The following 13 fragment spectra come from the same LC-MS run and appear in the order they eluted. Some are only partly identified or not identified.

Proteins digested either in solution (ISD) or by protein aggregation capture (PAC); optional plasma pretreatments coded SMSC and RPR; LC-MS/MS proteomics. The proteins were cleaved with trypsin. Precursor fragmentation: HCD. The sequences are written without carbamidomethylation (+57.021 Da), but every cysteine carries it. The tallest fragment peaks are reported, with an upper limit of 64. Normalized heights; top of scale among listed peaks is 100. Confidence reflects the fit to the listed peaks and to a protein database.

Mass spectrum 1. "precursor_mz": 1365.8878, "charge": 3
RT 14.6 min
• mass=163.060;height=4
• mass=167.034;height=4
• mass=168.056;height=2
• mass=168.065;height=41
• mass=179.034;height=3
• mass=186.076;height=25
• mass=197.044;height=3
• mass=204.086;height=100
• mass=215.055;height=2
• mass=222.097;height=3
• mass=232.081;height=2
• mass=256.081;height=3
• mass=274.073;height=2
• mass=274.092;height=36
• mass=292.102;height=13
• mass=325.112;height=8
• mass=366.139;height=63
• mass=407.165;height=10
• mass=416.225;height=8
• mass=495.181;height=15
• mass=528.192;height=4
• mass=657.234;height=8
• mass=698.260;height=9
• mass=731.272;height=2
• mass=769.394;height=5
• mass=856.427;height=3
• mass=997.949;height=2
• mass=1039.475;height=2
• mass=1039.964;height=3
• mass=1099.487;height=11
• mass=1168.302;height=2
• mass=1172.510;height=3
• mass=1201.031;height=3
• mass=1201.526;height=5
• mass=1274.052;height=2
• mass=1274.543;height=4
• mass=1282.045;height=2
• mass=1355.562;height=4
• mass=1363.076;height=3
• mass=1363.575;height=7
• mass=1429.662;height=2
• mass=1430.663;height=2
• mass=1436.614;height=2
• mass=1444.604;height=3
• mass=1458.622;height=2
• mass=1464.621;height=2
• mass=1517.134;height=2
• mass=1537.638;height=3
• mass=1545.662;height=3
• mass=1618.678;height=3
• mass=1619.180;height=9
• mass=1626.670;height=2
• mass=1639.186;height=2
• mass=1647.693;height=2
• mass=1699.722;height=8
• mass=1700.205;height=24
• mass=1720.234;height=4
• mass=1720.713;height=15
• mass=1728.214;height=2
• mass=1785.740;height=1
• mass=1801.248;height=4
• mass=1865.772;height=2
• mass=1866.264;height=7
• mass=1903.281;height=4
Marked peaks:
- ox HexNAc-2H2O, 168.07
- ox HexNAc-H2O, 186.08
- ox HexNAc, 204.09
- ox NeuAc-H2O, 274.09
- ox NeuAc, 292.10
- ox HexHexNAc, 366.14
- y4, 416.23
- ox Hex2HexNAc, 528.19
- ox HexHexNAcNeuAc, 657.23
- y7, 769.39
- y8, 856.43
- Y0(2+), 997.95
- Y1(2+), 1099.49
- Y1+Fuc(2+), 1172.51
- Y2(2+), 1201.03
- Y2(2+) 13C, 1201.53
- Y2+Fuc(2+), 1274.05
- Y2+Fuc(2+) 13C, 1274.54
- Y3(2+), 1282.05
- Y4(2+), 1363.08
- Y4(2+) 13C, 1363.58
- y13, 1429.66
- y13 13C, 1430.66
Plausible peptides:
- AQHN[+2100.7615]DSEQTQSPQQPGSR	very likely, 90%
Mods: an N-glycan of composition HexNAc5Hex4Fuc1NeuAc1 on N4; Cleavages seen: 4 of 17

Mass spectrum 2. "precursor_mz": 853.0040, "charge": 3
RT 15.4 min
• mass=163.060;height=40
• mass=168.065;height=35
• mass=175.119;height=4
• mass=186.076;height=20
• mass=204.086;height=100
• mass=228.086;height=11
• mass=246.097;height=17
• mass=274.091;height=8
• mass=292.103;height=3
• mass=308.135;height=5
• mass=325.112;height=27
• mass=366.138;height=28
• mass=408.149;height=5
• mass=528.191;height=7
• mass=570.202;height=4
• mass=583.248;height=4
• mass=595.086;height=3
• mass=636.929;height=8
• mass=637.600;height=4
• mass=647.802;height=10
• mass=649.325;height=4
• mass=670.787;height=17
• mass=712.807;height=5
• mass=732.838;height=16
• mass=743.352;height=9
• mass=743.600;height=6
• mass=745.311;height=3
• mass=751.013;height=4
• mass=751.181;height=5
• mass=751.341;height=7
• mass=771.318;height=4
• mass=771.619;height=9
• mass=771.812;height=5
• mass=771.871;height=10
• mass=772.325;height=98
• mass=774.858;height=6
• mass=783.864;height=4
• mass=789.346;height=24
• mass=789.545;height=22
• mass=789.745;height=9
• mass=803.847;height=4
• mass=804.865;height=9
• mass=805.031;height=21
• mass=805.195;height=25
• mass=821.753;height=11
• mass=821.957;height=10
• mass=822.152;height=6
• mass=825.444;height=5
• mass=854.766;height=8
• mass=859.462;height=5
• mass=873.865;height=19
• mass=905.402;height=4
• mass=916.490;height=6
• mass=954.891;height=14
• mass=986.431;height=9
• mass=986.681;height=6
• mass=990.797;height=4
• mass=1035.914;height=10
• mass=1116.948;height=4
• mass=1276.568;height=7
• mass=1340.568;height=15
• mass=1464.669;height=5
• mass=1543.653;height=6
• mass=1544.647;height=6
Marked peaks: no ion series assigned
Plausible peptides: unidentified

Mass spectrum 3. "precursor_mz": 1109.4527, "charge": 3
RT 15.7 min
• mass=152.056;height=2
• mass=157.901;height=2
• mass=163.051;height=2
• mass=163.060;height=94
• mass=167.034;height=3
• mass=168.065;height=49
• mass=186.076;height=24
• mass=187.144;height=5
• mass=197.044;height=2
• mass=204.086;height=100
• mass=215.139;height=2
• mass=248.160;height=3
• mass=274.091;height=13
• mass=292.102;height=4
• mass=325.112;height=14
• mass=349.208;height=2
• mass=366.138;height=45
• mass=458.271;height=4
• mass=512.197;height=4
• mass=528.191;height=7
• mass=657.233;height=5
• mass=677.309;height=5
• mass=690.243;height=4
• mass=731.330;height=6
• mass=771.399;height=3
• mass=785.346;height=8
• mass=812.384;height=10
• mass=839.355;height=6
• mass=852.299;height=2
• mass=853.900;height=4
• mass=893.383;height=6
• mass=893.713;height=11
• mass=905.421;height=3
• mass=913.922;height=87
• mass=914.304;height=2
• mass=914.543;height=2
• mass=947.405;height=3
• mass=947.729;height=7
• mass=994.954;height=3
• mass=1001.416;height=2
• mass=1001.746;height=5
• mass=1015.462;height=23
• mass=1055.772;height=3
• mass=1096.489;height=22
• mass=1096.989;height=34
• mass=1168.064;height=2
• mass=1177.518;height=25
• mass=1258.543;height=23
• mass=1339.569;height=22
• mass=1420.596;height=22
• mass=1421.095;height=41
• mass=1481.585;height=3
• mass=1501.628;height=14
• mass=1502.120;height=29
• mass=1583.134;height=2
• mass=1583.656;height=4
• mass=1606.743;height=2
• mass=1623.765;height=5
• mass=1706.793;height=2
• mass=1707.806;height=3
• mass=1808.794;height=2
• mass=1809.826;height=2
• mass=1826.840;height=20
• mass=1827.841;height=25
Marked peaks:
- ox HexNAc-2H2O, 168.07
- ox HexNAc-H2O, 186.08
- a2, 187.14
- ox HexNAc, 204.09
- b2, 215.14
- y2, 248.16
- y3, 349.21
- ox HexHexNAc, 366.14
- b4, 458.27
- ox Hex2HexNAc, 528.19
- Y2(3+), 677.31
- Y3(3+), 731.33
- b7, 771.40
- Y4(3+), 785.35
- Y0(2+), 812.38
- Y1(2+), 913.92
- Y3(2+), 1096.49
- Y3(2+) 13C, 1096.99
- Y4(2+), 1177.52
- b11-NH3, 1258.54
- Y0, 1623.77
- Y1, 1826.84
- Y1 13C, 1827.84
Plausible peptides:
- TLSRPSETCNETTK with an N-glycan of about 1703 Da, composition not settled	very likely, 90%

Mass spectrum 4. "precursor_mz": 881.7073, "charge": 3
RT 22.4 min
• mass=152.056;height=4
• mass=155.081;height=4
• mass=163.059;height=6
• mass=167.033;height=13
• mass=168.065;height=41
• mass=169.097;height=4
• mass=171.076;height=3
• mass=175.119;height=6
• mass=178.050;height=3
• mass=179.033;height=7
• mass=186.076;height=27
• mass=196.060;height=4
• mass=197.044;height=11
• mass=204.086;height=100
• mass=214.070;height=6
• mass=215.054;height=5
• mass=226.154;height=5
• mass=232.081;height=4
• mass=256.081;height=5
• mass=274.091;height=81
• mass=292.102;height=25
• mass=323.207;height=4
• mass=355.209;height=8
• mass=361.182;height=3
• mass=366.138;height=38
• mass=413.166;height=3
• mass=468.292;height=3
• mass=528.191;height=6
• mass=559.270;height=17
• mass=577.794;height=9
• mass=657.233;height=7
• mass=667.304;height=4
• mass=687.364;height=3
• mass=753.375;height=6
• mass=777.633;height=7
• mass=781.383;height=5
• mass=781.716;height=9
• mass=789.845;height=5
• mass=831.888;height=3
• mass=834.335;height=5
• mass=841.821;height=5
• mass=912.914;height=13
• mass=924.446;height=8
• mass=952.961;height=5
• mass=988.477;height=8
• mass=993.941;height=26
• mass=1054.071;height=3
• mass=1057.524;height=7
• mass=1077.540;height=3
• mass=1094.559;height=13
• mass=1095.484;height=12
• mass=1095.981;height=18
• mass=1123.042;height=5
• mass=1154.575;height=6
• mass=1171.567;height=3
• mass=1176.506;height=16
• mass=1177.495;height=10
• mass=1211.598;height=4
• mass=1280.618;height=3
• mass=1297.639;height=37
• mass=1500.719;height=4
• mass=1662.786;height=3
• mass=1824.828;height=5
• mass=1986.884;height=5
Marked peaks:
- ox HexNAc-2H2O, 168.07
- ox HexNAc-H2O, 186.08
- ox HexNAc, 204.09
- ox NeuAc-H2O, 274.09
- ox NeuAc, 292.10
- y3, 355.21
- ox HexHexNAc, 366.14
- y4, 468.29
- ox Hex2HexNAc, 528.19
- ox HexHexNAcNeuAc, 657.23
- Y3(2+), 831.89
- Y4(2+), 912.91
- Y5(2+), 993.94
- Y0, 1094.56
- Y1, 1297.64
- Y2, 1500.72
- Y3, 1662.79
- Y4, 1824.83
- Y5, 1986.88
Plausible peptides:
- N[+1548.5448]YSYVIHAK	very likely, 90%
Mods: an N-glycan of composition HexNAc3Hex4NeuAc1 on N1; Cleavages seen: 2 of 8

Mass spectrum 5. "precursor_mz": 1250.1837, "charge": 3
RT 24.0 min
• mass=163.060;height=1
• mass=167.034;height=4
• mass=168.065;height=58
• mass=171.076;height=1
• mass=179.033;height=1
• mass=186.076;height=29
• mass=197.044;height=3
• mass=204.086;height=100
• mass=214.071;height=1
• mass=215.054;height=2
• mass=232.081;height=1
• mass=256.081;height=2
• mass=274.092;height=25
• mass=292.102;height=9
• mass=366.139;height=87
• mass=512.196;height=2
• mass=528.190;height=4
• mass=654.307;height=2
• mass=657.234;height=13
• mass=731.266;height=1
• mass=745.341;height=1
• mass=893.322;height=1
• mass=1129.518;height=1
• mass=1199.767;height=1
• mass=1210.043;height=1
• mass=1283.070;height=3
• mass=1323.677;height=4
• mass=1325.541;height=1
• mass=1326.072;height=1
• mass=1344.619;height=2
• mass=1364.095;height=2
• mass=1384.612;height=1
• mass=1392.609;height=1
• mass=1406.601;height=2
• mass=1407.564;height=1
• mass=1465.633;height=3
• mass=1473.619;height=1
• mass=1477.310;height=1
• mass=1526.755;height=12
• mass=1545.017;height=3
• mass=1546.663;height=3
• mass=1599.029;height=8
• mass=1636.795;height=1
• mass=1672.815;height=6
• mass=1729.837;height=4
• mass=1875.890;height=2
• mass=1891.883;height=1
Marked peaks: no ion series assigned
Plausible peptides: no peptide assigned

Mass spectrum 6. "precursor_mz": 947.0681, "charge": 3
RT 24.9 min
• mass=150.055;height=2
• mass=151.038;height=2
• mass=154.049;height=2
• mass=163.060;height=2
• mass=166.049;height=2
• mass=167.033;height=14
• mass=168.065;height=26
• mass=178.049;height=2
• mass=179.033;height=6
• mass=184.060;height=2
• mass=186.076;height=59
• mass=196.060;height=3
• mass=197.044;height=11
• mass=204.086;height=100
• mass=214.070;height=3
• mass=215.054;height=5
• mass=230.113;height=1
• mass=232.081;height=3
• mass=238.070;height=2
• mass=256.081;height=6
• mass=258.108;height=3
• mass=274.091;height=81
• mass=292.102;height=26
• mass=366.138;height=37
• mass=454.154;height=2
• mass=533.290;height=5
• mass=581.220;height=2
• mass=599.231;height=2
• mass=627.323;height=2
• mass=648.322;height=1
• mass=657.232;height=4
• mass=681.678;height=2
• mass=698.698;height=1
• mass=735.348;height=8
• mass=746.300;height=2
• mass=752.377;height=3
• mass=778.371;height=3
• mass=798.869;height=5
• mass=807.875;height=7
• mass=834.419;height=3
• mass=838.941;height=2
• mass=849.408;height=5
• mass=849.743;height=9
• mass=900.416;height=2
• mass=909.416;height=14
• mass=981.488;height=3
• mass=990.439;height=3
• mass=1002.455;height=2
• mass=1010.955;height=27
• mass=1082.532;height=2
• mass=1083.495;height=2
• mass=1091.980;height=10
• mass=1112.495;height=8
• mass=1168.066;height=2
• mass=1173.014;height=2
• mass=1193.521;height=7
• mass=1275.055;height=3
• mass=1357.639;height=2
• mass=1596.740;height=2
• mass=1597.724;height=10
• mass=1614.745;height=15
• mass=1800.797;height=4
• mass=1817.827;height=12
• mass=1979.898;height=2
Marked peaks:
- ox HexNAc-2H2O, 168.07
- ox HexNAc-H2O, 186.08
- ox HexNAc, 204.09
- a2, 230.11
- b2, 258.11
- ox NeuAc-H2O, 274.09
- ox NeuAc, 292.10
- ox HexHexNAc, 366.14
- y5, 533.29
- y6, 648.32
- ox HexHexNAcNeuAc, 657.23
- y7, 735.35
- Y0(2+), 807.88
- y8, 834.42
- Y1(2+), 909.42
- y9, 981.49
- y10, 1082.53
- y13, 1357.64
- Y0, 1614.75
- Y1, 1817.83
Plausible peptides:
- QESSTTFVSDGSLEK and O-linked sugar of composition HexNAc3Hex2NeuAc1 (+1224.439 Da), position not fixed by the fragments	very likely, 90%

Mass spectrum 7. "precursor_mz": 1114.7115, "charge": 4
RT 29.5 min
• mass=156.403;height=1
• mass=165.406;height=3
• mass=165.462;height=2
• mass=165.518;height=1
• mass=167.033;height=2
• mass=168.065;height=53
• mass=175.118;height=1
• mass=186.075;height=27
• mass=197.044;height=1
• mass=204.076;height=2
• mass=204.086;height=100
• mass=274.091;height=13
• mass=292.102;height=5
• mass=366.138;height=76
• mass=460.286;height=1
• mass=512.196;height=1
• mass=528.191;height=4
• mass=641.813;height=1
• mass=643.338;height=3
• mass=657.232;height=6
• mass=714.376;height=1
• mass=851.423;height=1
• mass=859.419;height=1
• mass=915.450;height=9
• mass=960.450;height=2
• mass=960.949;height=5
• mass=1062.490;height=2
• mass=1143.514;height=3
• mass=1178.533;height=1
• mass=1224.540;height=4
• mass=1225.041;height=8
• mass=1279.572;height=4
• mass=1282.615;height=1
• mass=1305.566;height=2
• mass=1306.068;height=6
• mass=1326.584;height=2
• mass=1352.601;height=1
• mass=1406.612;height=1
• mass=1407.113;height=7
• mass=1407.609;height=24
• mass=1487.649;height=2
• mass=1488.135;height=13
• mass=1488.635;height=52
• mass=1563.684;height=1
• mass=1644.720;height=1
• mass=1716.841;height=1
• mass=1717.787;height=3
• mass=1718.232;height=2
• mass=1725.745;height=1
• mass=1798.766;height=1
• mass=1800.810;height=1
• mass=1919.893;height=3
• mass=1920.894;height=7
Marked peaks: no ion series assigned
Plausible peptides: unassigned

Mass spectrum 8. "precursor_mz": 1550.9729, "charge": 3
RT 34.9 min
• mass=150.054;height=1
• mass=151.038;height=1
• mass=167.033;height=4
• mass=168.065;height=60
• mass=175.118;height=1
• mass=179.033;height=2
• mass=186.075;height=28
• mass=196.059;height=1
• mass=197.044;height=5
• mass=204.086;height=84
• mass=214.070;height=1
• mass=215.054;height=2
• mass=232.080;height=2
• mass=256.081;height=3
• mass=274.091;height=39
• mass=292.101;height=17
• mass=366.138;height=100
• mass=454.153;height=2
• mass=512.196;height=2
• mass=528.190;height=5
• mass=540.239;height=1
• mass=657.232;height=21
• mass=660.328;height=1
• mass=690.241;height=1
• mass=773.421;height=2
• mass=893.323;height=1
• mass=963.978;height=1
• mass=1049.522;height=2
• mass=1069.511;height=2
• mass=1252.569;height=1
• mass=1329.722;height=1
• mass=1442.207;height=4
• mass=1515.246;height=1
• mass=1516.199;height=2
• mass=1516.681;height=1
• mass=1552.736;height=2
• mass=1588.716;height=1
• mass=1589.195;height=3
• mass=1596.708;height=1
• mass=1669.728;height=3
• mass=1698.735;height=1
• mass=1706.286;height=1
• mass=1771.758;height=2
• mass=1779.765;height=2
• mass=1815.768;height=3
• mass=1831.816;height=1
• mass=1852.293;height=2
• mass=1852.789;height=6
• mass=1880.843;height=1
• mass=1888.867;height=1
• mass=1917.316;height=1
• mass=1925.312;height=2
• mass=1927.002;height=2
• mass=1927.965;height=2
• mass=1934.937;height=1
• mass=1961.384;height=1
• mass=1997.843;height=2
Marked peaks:
- ox HexNAc-2H2O, 168.07
- y1, 175.12
- ox HexNAc-H2O, 186.08
- ox HexNAc, 204.09
- ox NeuAc-H2O, 274.09
- ox NeuAc, 292.10
- ox HexHexNAc, 366.14
- ox HexHexNAcFuc, 512.20
- ox Hex2HexNAc, 528.19
- ox HexHexNAcNeuAc, 657.23
- y5, 660.33
- y6, 773.42
- y8, 1049.52
- Y1(2+), 1069.51
- b14-NH3, 1516.68
- Y0, 1934.94
Plausible peptides:
- TLAGEN[+2715.9626]QTAFEIEELNR	very likely, 90%
Mods: an N-glycan of composition HexNAc5Hex6Fuc1NeuAc2 on N6; Cleavages seen: 4 of 16

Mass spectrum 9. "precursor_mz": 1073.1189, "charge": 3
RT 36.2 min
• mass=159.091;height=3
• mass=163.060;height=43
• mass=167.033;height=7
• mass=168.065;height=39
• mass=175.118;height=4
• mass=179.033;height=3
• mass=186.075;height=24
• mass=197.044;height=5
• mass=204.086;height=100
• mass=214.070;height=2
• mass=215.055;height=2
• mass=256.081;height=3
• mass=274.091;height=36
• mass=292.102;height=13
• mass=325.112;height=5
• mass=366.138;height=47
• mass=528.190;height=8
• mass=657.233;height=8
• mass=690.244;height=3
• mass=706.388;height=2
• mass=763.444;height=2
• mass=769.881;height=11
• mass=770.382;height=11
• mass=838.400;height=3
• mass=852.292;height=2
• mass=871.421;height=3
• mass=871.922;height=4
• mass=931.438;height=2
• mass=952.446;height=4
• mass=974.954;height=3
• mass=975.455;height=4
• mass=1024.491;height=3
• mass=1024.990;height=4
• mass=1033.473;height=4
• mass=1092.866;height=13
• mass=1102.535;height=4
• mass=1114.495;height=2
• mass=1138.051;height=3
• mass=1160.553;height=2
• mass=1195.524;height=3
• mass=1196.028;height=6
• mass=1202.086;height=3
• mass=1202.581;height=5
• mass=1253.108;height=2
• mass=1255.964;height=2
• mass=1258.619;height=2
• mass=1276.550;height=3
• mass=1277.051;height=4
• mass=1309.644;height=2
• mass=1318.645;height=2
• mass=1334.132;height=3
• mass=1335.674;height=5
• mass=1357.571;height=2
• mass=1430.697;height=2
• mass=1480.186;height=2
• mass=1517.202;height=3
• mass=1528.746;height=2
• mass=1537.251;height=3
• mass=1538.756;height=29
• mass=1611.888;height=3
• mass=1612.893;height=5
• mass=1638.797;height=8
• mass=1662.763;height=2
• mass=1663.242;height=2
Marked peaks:
- W immonium, 159.09
- ox HexNAc-2H2O, 168.07
- y1, 175.12
- ox HexNAc-H2O, 186.08
- ox HexNAc, 204.09
- ox NeuAc-H2O, 274.09
- ox NeuAc, 292.10
- ox HexHexNAc, 366.14
- ox Hex2HexNAc, 528.19
- ox HexHexNAcNeuAc, 657.23
- y6, 763.44
- Y1(2+), 769.88
- Y1(2+) 13C, 770.38
- Y2(2+), 871.42
- Y2(2+) 13C, 871.92
- Y3(2+), 952.45
- Y4(2+), 1033.47
- Y5(2+), 1114.50
- Y0, 1335.67
- Y1, 1538.76
Plausible peptides:
- ANNSWFQSILR carrying about 1882 Da of N-glycan of unsettled composition	very likely, 90%

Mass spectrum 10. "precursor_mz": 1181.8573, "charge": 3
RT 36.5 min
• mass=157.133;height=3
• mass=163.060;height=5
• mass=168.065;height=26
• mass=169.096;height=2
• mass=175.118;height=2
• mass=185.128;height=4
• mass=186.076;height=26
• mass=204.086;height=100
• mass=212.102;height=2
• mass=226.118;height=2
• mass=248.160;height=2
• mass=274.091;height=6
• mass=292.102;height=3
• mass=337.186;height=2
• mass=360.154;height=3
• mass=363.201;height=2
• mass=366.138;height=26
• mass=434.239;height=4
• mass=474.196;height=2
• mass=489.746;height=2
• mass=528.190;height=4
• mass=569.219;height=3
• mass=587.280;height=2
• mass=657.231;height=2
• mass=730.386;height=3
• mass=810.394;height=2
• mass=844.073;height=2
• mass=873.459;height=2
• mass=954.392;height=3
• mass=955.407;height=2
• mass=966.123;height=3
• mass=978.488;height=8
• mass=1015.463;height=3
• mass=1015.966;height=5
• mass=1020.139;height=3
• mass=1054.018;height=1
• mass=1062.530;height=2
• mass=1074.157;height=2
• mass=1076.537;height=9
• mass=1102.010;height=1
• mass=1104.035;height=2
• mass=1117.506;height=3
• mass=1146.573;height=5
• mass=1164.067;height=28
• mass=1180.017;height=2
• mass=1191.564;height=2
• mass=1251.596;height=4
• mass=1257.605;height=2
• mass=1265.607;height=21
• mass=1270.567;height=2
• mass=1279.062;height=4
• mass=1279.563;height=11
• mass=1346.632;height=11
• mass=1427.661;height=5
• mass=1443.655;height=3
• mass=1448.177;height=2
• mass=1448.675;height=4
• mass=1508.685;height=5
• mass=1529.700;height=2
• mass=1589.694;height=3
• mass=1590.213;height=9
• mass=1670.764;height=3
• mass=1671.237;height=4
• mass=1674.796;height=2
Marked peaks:
- a2, 157.13
- ox HexNAc-2H2O, 168.07
- y1, 175.12
- b2, 185.13
- ox HexNAc-H2O, 186.08
- ox HexNAc, 204.09
- internal PFD, 360.15
- ox HexHexNAc, 366.14
- internal PFDN, 474.20
- ox Hex2HexNAc, 528.19
- internal PFDNL, 587.28
- Y2(3+), 844.07
- y7, 873.46
- Y0(2+), 1062.53
- Y1(2+), 1164.07
- b11, 1251.60
- Y2(2+), 1265.61
- Y3(2+), 1346.63
- Y4(2+), 1427.66
- b13, 1508.69
Plausible peptides:
- ALLPFDNLHDDPCLLTNR carrying about 1420 Da of N-glycan of unsettled composition	very likely, 90%

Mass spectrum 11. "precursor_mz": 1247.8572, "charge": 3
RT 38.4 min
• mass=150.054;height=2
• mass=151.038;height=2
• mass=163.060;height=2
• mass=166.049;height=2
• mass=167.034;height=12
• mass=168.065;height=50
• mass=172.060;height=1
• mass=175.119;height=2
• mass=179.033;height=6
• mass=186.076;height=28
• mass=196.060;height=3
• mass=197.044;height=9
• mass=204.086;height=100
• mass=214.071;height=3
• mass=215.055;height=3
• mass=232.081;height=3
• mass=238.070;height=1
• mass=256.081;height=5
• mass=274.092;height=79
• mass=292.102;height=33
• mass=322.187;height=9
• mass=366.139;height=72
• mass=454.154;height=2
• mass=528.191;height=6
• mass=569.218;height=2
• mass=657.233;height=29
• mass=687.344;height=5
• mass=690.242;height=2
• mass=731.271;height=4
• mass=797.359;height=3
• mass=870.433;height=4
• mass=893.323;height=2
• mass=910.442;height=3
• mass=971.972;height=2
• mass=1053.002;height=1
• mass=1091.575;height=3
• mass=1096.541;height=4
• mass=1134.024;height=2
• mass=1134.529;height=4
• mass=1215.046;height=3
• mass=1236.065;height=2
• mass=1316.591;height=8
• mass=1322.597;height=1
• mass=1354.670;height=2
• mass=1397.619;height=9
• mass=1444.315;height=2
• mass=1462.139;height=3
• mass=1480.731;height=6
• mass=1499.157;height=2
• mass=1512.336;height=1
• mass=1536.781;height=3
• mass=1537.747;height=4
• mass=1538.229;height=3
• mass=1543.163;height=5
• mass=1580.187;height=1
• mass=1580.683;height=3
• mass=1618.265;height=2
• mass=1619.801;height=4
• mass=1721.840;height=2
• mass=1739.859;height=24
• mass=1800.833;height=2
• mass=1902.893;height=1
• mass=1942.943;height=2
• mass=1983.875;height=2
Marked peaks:
- ox HexNAc-2H2O, 168.07
- y1, 175.12
- ox HexNAc-H2O, 186.08
- ox HexNAc, 204.09
- ox NeuAc-H2O, 274.09
- ox NeuAc, 292.10
- y2, 322.19
- ox HexHexNAc, 366.14
- ox Hex2HexNAc, 528.19
- ox HexHexNAcNeuAc, 657.23
- y6, 797.36
- Y1(2+), 870.43
- y7, 910.44
- Y2(2+), 971.97
- Y3(2+), 1053.00
- y9, 1096.54
- Y4(2+), 1134.02
- Y4(2+) 13C, 1134.53
- Y5(2+), 1215.05
- Y0, 1536.78
- Y1, 1739.86
- Y2, 1942.94
Plausible peptides:
- VQN[+2204.7724]VSVLSICDFR	very likely, 90%
Mods: an N-glycan of composition HexNAc4Hex5NeuAc2 on N3; Cleavages seen: 5 of 12

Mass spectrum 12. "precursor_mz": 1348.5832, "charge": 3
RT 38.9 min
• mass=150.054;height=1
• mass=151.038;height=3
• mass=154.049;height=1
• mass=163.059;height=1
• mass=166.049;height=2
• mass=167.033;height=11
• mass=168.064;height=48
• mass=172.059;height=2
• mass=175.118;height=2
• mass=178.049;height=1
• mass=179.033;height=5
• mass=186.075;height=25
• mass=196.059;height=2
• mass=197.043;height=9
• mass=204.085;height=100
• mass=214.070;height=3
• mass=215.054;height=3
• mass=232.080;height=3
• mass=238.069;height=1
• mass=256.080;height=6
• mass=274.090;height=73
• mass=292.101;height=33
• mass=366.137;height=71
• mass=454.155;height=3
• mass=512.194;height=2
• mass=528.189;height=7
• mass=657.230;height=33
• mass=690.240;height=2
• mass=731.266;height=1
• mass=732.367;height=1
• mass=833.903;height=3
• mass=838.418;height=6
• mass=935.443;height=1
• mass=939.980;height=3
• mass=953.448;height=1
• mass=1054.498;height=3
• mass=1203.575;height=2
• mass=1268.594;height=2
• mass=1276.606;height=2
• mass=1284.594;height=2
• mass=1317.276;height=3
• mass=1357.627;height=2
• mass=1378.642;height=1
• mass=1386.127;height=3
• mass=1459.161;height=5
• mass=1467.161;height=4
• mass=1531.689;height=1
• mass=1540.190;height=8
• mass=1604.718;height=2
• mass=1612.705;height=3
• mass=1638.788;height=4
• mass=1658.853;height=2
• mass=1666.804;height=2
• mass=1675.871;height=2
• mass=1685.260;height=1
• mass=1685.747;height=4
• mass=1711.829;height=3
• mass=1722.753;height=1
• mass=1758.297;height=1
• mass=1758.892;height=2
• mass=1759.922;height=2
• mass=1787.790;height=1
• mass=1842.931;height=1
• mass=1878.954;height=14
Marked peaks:
- ox HexNAc-2H2O, 168.06
- y1, 175.12
- ox HexNAc-H2O, 186.08
- ox HexNAc, 204.09
- ox NeuAc-H2O, 274.09
- ox NeuAc, 292.10
- ox HexHexNAc, 366.14
- ox HexHexNAcFuc, 512.19
- ox Hex2HexNAc, 528.19
- ox HexHexNAcNeuAc, 657.23
- y12(2+), 732.37
- y6, 838.42
- y7-H2O, 935.44
- Y1(2+), 939.98
- y7, 953.45
- y8, 1054.50
- Y4(2+), 1203.58
- Y5(2+), 1284.59
- Y0, 1675.87
- Y1, 1878.95
Plausible peptides:
- VLPVNVTDYCQLVR, glycosylated (about 2368 Da of glycan, composition uncertain)	very likely, 90%

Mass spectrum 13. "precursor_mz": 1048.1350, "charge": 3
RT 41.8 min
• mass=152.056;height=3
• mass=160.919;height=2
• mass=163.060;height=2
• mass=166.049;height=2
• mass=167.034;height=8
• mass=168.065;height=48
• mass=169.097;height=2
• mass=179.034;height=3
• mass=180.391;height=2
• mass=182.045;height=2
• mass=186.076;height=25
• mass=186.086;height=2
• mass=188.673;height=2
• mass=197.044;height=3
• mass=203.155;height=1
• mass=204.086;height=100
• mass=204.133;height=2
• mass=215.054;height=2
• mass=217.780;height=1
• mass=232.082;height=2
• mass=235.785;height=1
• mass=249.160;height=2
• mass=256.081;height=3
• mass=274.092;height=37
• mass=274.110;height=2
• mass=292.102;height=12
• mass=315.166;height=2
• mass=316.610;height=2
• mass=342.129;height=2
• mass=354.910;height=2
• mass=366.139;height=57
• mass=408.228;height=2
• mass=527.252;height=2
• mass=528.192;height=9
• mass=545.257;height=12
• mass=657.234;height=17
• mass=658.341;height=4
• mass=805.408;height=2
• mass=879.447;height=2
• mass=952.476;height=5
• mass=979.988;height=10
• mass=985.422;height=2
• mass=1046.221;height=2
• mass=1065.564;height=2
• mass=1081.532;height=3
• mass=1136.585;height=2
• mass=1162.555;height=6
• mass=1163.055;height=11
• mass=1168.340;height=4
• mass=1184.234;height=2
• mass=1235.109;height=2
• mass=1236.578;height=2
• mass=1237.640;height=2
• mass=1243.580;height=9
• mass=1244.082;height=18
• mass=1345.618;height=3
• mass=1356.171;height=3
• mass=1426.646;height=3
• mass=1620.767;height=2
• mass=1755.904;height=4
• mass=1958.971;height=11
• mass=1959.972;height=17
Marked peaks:
- ox HexNAc-2H2O, 168.07
- ox HexNAc-H2O, 186.08
- internal NA, 186.09
- ox HexNAc, 204.09
- y2, 204.13
- a2, 249.16
- ox NeuAc-H2O, 274.09
- ox NeuAc, 292.10
- y3-H2O, 315.17
- internal PDE, 342.13
- ox HexHexNAc, 366.14
- internal IFF, 408.23
- y5-H2O, 527.25
- ox Hex2HexNAc, 528.19
- y5, 545.26
- ox HexHexNAcNeuAc, 657.23
- y6, 658.34
- y7, 805.41
- y8, 952.48
- Y1(2+), 979.99
- y9, 1065.56
- b10-NH3, 1081.53
- y10, 1136.59
- Y3(2+), 1162.56
- Y3(2+) 13C, 1163.06
- y11, 1237.64
- Y4(2+), 1243.58
- Y4(2+) 13C, 1244.08
- Y0, 1755.90
- Y1, 1958.97
- Y1 13C, 1959.97
Plausible peptides:
- YLGN[+1386.4920]ATAIFFLPDEGK	very likely, 90%
Mods: an N-glycan of composition HexNAc3Hex3NeuAc1 on N4; Cleavages seen: 8 of 15